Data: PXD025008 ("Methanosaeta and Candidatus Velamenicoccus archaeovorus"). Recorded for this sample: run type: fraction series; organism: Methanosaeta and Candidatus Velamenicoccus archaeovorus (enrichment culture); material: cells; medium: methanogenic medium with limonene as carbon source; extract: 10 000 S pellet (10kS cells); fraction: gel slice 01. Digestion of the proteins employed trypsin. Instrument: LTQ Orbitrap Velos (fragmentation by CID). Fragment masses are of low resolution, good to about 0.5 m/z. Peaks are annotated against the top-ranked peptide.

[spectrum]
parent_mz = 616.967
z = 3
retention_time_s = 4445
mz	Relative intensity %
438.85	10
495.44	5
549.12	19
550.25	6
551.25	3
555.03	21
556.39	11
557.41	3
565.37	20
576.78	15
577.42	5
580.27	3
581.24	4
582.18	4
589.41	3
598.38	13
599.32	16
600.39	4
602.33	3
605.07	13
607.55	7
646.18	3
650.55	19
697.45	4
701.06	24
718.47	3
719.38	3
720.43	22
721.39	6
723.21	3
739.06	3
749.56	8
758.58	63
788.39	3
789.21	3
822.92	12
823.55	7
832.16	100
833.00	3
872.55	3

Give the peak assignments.
y7 2+ = 438.85, y8 2+ = 495.44, y13 3+ = 555.03, b9-H2O 2+ = 556.39, b9 2+ = 565.37, y9 2+ = 576.78, b10-H2O 2+ = 605.07, y10 2+ = 650.55, b6 = 697.45, y11 2+ = 701.06, y6 = 720.43, y6 iso1 = 721.39, y12-H2O 2+ = 749.56, y12 2+ = 758.58, y13-H2O 2+ = 822.92, y13 2+ = 832.16

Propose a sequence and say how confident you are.
DAFDTFYLRPFDVSR (confidence 99%)

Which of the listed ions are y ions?
y6, y7, y8, y9, y10, y11, y12 and y13.